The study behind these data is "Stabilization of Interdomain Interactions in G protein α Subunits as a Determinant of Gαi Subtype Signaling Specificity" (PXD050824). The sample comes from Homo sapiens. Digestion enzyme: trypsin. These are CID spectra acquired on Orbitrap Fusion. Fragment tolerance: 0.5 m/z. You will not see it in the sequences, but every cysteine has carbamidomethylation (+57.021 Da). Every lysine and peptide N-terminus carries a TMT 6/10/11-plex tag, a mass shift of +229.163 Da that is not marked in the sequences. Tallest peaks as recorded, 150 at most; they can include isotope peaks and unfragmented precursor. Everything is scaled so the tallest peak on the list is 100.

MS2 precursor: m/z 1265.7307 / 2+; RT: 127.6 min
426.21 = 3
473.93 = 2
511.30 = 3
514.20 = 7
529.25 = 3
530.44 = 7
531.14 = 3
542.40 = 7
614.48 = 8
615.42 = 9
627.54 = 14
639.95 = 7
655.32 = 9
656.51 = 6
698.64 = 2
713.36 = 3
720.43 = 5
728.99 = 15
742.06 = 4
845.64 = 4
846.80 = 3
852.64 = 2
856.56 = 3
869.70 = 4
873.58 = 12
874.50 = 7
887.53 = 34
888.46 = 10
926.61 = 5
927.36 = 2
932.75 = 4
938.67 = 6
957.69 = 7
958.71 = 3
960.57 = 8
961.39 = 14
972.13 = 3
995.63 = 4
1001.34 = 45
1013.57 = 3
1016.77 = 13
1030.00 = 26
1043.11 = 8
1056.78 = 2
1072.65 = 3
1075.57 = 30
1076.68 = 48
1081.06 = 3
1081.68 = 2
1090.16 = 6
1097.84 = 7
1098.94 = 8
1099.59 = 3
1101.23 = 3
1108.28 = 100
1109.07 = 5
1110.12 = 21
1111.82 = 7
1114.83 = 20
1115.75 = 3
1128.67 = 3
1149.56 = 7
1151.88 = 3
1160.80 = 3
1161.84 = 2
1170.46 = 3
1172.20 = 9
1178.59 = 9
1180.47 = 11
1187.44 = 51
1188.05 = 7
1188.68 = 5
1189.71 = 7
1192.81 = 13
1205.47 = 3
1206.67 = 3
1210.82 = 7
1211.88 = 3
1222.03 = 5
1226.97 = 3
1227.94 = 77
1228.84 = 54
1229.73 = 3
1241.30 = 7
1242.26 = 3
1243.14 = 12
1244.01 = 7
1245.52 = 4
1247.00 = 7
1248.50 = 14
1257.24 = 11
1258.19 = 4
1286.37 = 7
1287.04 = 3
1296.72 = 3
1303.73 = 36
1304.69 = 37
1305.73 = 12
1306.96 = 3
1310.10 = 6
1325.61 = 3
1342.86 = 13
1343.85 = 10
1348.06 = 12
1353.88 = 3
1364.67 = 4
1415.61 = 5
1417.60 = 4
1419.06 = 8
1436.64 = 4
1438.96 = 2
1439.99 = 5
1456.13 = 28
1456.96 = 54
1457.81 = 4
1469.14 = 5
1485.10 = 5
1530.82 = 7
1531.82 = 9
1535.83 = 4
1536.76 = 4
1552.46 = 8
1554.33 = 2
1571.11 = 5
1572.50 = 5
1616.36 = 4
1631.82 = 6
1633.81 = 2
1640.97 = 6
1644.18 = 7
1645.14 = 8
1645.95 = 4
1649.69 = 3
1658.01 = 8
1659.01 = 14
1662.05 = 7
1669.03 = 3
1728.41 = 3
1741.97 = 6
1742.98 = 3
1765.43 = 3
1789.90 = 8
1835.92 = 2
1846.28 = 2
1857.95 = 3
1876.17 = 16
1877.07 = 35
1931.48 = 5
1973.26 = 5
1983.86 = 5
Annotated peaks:
  530.44 y3 +GPK
  887.53 y4 +K
  1114.83 y6 +NL
  1227.94 y7 +L
  1342.86 y8 +D
  1456.13 y9 +I
  1571.11 y10 +D
  1658.01 y11 +S
  1876.17 y13 +SM
  542.40 b3 +SPQ
  873.58 b6 +ISM
  960.57 b7 +S
  1075.57 b8 +D
  1303.73 b10 +ID
  1530.82 b12 +LN
  1001.34 b14++ +LK
  869.70 y4-H2O
  1097.84 y6-NH3
  1438.96 y9-NH3
  1098.94 y16-H2O++
  856.56 b6-NH3
  627.54 a4
  845.64 a6
  874.50 b6 M+1
  888.46 y4 M+1
  1115.75 y6 M+1
  1228.84 y7 M+1
  1343.85 y8 M+1
Candidate: SPQISMSDIDLNLKGPK (99%)
Modified residues: only the fixed ones
Chemical formula: C103[13C]12H195N24[15N]3O33S
Monoisotopic mass: 2529.4445 Da
Precursor error: +0.9 ppm
Explained intensity: 33%
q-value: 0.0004
Protein match: Neuroblast differentiation-associated protein AHNAK (AHNAK, Q09666)
Residues: 4516-4532
Residues whose order the peaks leave open: S1-Q3, S5-M6, G15-K17